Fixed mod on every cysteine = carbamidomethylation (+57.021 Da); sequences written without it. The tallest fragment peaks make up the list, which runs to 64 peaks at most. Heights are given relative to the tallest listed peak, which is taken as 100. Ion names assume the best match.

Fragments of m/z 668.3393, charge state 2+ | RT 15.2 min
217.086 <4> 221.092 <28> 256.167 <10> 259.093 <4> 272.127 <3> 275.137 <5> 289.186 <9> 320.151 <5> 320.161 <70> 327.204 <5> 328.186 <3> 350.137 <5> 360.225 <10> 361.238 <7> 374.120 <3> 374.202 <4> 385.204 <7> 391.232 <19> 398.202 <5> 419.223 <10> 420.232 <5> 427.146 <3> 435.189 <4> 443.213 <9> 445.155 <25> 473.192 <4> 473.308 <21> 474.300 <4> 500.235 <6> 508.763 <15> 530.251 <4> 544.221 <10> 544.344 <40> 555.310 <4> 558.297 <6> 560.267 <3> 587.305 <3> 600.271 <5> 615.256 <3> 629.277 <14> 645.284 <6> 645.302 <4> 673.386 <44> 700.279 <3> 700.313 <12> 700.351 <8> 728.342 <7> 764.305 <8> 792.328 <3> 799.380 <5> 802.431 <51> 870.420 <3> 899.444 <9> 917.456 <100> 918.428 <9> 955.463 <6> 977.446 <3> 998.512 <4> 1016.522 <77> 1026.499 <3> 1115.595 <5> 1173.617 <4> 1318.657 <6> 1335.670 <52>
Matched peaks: 289.19 is y3 +AAK | 360.23 is y4 +A | 473.31 is y5 +L | 544.34 is y6 +A | 673.39 is y7 +E | 802.43 is y8 +E | 917.46 is y9 +D | 1016.52 is y10 +V | 508.76 is y10^2+ | 1115.60 is y11 +V | 558.30 is y11^2+ | 221.09 is b2 +YG | 320.16 is b3 +V | 419.22 is b4 +V | 792.33 is b7 +DEE | 328.19 is y7-18^2+ | 899.44 is y9-18 | 998.51 is y10-18 | 645.28 is b6-18 | 391.23 is a4 | 1335.67 is precursor | 256.17 is internal GVV | 259.09 is internal EE | 327.20 is internal ALAA | 374.12 is internal DEE | 385.20 is internal EALA | 443.21 is internal VVDE | 445.16 is internal DEEA
Best match: YGVVDEEALAAAK
Estimated confidence: almost certain
Not ruled out: none close
Theoretical neutral mass: 1334.6718 Da
Backbone bonds with an ion: 9 of 12
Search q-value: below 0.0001
Source protein: D-3-phosphoglycerate dehydrogenase (Amuc_0705, B2UQ07)
Location: 231-243
Organism: Akkermansia muciniphila
Stretches of unproven order: Y1-G2, A11-K13

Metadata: Sample origin: Akkermansia muciniphila ATCC BAA-835. Cell pellets lysed in 8 M urea, reduced, FASP alkylation and trypsin digestion, C18 ZipTip desalting; nanoElute C18 (25 cm Aurora) separation on a timsTOF Pro in positive DDA-PASEF mode; spectral counting (NSAF) quantification. Experimental condition: strain: ATCC BAA-835; treatment: monoculture; medium: BHI base medium; material: cell pellet; time: 24 h. Proteins were cut into peptides with trypsin. Measured on timsTOF Pro.